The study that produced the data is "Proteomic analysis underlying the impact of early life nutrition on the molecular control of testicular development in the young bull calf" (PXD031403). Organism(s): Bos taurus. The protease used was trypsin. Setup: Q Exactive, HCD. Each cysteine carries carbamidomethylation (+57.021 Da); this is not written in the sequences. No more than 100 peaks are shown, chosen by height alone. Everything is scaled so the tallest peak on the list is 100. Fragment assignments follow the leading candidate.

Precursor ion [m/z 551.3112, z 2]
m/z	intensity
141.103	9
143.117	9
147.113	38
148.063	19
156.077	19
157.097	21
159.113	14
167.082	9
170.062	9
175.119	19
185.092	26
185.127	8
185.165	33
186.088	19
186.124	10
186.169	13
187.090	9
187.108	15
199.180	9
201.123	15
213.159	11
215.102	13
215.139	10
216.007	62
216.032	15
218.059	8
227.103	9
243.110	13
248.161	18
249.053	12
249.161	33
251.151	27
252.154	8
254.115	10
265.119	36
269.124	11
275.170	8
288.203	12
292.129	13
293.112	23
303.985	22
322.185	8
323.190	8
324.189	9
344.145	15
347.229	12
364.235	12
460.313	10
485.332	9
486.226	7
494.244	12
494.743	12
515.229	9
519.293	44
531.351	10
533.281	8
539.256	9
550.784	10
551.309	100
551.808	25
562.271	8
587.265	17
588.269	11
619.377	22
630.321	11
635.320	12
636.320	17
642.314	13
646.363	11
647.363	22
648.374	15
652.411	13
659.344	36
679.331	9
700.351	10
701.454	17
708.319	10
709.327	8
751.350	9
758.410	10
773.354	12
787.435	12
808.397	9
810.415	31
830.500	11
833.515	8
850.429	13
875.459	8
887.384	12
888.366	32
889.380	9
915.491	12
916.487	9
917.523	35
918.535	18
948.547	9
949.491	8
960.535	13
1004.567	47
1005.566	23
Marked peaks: y1 +K = 147.113 | y2 +T = 248.161 | y3 +V = 347.229 | y4 +I = 460.313 | y5 +A = 531.351 | y7 +GL = 701.454 | y8 +E = 830.500 | y9 +S = 917.523 | y10 +S = 1004.567 | b2 +PS = 185.092 | b7 = 642.314 | b2-H2O = 167.082 | b3-H2O = 254.115 | a2 = 157.097 | precursor^2+ = 551.309 | precursor^2+ isotope = 551.808 | y10 isotope = 1005.566
Putative IDs:
1. PSSEGLAIVTK: 0.99
Calculated monoisotopic mass: 1100.6077 Da | Precursor error: +0.1 ppm | Bond coverage: 9 of 10 | Precursor neutral mass: 1100.608 Da